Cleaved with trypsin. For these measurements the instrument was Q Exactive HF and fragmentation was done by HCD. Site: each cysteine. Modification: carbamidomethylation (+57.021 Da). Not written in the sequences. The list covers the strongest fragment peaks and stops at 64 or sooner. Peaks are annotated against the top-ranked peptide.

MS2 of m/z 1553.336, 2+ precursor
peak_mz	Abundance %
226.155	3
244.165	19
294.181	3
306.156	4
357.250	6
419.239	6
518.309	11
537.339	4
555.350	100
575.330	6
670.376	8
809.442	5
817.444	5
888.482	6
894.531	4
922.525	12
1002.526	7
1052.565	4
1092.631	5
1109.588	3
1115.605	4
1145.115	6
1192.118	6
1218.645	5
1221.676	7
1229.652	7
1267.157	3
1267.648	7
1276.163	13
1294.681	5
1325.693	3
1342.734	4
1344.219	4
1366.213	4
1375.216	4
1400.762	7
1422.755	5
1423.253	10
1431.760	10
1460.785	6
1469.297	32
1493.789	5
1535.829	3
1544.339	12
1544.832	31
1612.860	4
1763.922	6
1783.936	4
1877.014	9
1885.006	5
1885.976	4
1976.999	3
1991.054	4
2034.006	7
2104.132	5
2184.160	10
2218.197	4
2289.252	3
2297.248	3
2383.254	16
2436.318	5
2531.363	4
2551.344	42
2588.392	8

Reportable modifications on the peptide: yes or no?
Modifications to report: none.

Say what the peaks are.
ion	m/z
y2-H2O	226.16
y2	244.17
b3	306.16
y3	357.25
b4	419.24
b5	518.31
y5-H2O	537.34
y5	555.35
b6	575.33
y6	670.38
b8	809.44
y7	817.44
y8	888.48
a9	894.53
b9	922.53
y9	1002.53
b22²⁺	1052.57
b11	1092.63
b23²⁺	1109.59
y10	1115.61
b24²⁺	1145.12
b25²⁺	1218.65
b12	1221.68
y11	1229.65
b26-H2O²⁺	1267.16
b26-NH3²⁺	1267.65
b26²⁺	1276.16
y26²⁺	1294.68
y12-NH3	1325.69
y12	1342.73
y27²⁺	1344.22
b28-H2O²⁺	1366.21
b28²⁺	1375.22
y28²⁺	1400.76
b29-H2O²⁺	1422.76
b29-NH3²⁺	1423.25
b29²⁺	1431.76
y29-NH3²⁺	1460.79
y29²⁺	1469.30
b15	1493.79
parent-H2O²⁺	1544.34
parent-NH3²⁺	1544.83
y16	1612.86
b19	1763.92
y18	1783.94
b20	1877.01
y19	1885.01
b21	1991.05
b22	2104.13
y22	2184.16
b23	2218.20
b24	2289.25
y23	2297.25
b25	2436.32
y25	2531.36
b26	2551.34
y26	2588.39

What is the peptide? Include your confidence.
APHLVGPHLGLETGNGGGVINLNAFDPTLPK [99%]

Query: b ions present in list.
b3, b4, b5, b6, b8, b9, b11, b12, b15, b19, b20, b21, b22, b23, b24, b25, b26, b28 and b29.

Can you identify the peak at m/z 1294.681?
The m/z 1294.681 peak is y26²⁺, meaning the last 26 residues (GPHLGLETGNGGGVINLNAFDPTLPK), charge 2+.